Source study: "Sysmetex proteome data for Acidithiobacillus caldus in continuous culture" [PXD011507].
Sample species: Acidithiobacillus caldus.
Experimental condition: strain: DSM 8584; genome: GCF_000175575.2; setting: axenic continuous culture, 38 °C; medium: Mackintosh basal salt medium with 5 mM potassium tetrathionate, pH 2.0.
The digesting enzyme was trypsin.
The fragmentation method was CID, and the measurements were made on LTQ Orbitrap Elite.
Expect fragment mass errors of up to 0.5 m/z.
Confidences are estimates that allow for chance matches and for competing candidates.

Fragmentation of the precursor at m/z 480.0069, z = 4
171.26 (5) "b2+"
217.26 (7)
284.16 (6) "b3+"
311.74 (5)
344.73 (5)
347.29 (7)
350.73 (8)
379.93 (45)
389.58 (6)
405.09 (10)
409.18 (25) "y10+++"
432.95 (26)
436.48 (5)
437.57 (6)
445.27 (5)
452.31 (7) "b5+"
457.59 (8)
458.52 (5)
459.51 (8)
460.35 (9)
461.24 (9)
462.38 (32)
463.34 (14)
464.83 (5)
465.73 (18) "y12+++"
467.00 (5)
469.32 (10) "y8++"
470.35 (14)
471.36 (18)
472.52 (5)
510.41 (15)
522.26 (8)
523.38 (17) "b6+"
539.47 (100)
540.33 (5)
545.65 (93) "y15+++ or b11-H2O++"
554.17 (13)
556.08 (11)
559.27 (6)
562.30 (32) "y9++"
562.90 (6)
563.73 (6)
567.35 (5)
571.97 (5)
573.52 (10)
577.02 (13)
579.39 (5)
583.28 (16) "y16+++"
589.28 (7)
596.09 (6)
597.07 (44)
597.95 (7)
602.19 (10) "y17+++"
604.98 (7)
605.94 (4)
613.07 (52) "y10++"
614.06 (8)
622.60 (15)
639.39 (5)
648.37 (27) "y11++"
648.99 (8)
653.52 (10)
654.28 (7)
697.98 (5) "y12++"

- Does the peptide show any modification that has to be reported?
  Negative.

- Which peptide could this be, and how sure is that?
    LGLPAAVATWQSMAHHAR (0.99)

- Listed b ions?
  b2, b3, b5 and b6.

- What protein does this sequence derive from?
  Phenylalanine--tRNA ligase beta subunit (pheT, A0A1E7YRB0), residues 376 to 393.

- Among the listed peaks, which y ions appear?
  y8, y9, y10, y11, y12, y16 and y17.